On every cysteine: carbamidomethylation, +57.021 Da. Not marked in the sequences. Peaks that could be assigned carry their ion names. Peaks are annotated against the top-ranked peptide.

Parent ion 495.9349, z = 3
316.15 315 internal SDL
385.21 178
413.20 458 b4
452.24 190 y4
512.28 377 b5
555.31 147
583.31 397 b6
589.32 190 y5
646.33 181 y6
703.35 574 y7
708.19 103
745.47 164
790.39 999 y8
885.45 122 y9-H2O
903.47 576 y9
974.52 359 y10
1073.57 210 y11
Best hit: PSDLVALSGGHTFGK
Match probability: 90%
Modified residues: none
Formula: C66H104N18O21
Monoisotopic mass: 1484.7623 Da
Intensity explained: 89%

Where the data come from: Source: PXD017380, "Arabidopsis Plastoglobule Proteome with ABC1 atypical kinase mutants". The sample material stems from Arabidopsis thaliana. Recorded for this sample: strain: Col-0; time: 2.5 weeks growth; medium: soil, 16 hour photoperiod. The digestion used trypsin. MS/MS acquired on Q Exactive.